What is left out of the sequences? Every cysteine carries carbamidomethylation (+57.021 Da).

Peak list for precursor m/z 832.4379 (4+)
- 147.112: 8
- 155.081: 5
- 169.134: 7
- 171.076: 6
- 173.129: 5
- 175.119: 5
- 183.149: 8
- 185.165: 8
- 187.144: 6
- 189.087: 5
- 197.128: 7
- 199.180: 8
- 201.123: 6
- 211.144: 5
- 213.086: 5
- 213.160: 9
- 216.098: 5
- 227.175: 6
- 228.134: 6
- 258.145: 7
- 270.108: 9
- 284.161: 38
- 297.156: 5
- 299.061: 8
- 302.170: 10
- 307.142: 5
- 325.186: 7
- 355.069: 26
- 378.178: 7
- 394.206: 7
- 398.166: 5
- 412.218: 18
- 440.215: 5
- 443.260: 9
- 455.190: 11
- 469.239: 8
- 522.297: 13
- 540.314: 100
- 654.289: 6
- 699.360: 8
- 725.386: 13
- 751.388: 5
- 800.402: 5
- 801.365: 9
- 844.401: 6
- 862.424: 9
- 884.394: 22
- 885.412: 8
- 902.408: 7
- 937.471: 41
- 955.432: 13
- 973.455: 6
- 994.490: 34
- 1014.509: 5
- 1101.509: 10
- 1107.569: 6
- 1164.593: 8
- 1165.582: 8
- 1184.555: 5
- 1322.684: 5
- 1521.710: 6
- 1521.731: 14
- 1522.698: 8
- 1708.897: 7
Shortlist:
  STLITDGSSPINLFNTAFGLLGLGPDGQPPAQK	90%
Error: +0.9 ppm | Explained intensity: 58% | Order not shown by the fragments: S1-T2, I4-L21, P25-D26, G27-Q28, P30-Q32
Fragment annotation:
540.314: y5
937.471: y9
284.161: b3-H2O
994.490: y10
412.218: int SPIN
725.386: y7
302.170: b3
443.260: y4
270.108: int GPD
147.112: y1
199.180: int LI-CO
1164.593: y12
183.149: int PI-CO
469.239: y9 2+
394.206: int QPPA
325.186: int PIN
258.145: y2-NH3
227.175: int LI
844.401: b9-H2O
228.134: int IN
171.076: b2-H2O
1107.569: y11
155.081: int GP
216.098: int NT
398.166: int PDGQ
213.086: int PD
211.144: int PI
297.156: int PAQ
189.087: b2

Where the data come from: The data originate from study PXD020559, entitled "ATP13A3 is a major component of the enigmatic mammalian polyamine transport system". Organism: Cricetulus griseus. Conditions of this sample: strain: CHO cells; material: cells; extract: membrane fraction. The protease used was trypsin. The instrument used was Q Exactive HF. Note that fragments of known charge are reported as if singly charged.